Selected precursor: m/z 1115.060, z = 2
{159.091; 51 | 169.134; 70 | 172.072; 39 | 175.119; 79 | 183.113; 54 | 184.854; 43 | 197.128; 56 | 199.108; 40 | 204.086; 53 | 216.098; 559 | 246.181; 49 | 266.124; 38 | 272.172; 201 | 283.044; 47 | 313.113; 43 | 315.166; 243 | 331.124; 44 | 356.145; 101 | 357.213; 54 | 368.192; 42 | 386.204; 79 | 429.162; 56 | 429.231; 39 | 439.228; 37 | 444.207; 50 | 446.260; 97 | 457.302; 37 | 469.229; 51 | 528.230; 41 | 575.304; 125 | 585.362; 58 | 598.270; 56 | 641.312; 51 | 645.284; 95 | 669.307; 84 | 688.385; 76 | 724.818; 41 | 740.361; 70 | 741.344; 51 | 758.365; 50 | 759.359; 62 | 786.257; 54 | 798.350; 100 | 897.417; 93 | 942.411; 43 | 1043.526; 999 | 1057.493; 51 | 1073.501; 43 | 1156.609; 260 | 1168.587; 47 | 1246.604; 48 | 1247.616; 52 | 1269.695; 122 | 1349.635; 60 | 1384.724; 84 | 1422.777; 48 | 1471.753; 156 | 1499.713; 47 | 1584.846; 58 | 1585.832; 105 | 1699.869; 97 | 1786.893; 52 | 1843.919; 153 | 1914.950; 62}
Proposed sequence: TNVAGSDLSDLLPEEIEAEVK
ID confidence: high
Bonds covered: 15 of 20
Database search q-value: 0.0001
Protein match: Nucleolar protein 58 (NOP58, A0A671Z2C6)
Protein's organism: Sparus aurata
Measured neutral mass: 2228.105 Da
Residues whose order the peaks leave open: T1-N2, P13-E15, A18-E19, V20-K21
Identified fragments: {"216.10": "b2", "246.18": "y2", "315.17": "b3", "331.12": "internal AGSD", "356.15": "internal PEE", "357.21": "y3-H2O", "368.19": "b4-H2O", "386.20": "b4", "429.23": "y4-NH3", "446.26": "y4", "469.23": "internal LPEE", "575.30": "y5", "598.27": "internal PEEIE", "645.28": "b7", "669.31": "internal PEEIEA", "688.39": "y6", "740.36": "b8-H2O", "741.34": "b8-NH3", "758.37": "b8", "942.41": "b10-H2O", "1043.53": "y9", "1073.50": "b11", "1156.61": "y10", "1168.59": "b12-H2O", "1269.70": "y11", "1384.72": "y12", "1471.75": "y13", "1584.85": "y14", "1699.87": "y15", "1786.89": "y16", "1843.92": "y17", "1914.95": "y18"}

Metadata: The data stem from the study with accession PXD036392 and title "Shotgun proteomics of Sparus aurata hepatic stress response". Material from Sparus aurata was analysed. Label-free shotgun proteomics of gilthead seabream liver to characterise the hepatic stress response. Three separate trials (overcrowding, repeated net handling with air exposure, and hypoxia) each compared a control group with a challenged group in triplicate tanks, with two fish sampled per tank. Sample details: material: liver; trial: overcrowding; time: 54 days. Digestion enzyme: trypsin. MS instrument: Q Exactive.